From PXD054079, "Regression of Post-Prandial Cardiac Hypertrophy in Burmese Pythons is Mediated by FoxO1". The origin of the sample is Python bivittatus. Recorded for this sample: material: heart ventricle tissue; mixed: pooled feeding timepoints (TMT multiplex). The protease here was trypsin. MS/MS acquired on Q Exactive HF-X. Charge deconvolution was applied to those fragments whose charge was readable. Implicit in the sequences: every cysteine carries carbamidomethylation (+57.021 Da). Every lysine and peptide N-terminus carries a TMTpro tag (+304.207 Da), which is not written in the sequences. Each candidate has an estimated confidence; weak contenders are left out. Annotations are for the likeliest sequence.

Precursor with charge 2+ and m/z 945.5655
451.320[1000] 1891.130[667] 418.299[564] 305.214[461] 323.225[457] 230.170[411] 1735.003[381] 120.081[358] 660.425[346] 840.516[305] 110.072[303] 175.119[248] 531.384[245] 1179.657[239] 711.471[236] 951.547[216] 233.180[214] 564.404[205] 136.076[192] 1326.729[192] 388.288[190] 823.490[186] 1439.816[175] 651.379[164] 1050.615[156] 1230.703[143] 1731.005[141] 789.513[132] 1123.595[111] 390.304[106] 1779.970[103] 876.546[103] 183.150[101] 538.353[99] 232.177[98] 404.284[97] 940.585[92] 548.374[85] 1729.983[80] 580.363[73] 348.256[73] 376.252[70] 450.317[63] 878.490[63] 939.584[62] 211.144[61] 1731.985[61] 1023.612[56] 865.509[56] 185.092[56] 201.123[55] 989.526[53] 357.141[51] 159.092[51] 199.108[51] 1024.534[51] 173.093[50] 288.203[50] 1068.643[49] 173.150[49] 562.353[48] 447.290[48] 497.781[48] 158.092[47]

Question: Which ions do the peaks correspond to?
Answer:
- y1, 451.320
- y2, 564.404
- y3, 711.471
- y4, 840.516
- y5, 939.584
- y7, 1230.703
- b1, 418.299
- b2, 531.384
- b3, 660.425
- b4, 823.490
- b5, 951.547
- b6, 1050.615
- b7, 1179.657
- b8, 1326.729
- b9, 1439.816
- a1, 390.304
- Imm-F, 120.081
- Imm-Y, 136.076
- intact tag, 305.214

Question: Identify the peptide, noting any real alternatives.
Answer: LLEYQVEFIK
Assignment confidence: 99%

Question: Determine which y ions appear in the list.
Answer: y1, y2, y3, y4, y5 and y7.